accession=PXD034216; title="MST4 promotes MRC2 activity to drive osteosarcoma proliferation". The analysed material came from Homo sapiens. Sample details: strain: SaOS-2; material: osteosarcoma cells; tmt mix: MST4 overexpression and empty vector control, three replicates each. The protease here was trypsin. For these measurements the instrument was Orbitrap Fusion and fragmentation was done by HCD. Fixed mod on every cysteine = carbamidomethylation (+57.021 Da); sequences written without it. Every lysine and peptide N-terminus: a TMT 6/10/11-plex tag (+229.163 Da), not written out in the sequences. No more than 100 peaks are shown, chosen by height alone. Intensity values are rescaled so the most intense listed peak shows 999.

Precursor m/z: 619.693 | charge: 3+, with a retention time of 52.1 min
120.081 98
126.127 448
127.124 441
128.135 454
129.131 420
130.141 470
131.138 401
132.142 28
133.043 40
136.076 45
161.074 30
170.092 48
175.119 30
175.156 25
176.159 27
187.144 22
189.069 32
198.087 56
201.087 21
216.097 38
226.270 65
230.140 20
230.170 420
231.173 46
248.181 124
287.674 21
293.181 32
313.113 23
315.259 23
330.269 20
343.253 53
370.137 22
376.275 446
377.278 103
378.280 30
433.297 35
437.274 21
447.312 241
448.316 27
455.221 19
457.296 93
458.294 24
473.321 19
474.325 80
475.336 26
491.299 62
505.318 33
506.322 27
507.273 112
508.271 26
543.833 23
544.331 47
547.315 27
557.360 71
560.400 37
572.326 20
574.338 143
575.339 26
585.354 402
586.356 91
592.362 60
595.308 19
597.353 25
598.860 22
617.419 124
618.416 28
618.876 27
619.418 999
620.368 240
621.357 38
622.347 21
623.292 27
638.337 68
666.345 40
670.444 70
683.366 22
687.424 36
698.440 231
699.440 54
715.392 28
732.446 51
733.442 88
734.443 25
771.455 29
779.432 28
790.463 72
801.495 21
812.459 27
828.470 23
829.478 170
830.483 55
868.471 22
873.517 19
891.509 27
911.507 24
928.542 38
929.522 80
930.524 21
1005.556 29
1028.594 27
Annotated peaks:
- reporter, 126.127
- reporter, 127.124
- reporter, 128.135
- reporter, 129.131
- reporter, 130.141
- reporter, 131.138
- reporter iso1, 132.142
- int. GTG-H2O, 198.087
- int. GTG, 216.097
- cleaved tag, 230.170
- cleaved tag iso1, 231.173
- int. GTGN(-nh3), 313.113
- a1, 315.259
- b1, 343.253
- y1, 376.275
- y1 iso1, 377.278
- y1 iso2, 378.280
- y2, 447.312
- y2 iso1, 448.316
- b2, 457.296
- a3, 557.360
- y3, 560.400
- b3, 585.354
- b3 iso1, 586.356
- y4, 617.419
- a4, 670.444
- b4, 698.440
- b4 iso1, 699.440
- y6, 771.455
- b5-NH3, 812.459
- b5, 829.478
- b5 iso1, 830.483
- b6, 928.542
- y8, 929.522
- y8 iso1, 930.524
- y9, 1028.594
Peptide: LNQIMVGTGN(-nh3)GLAK (likely, 75%); none of these (long shot, 25%)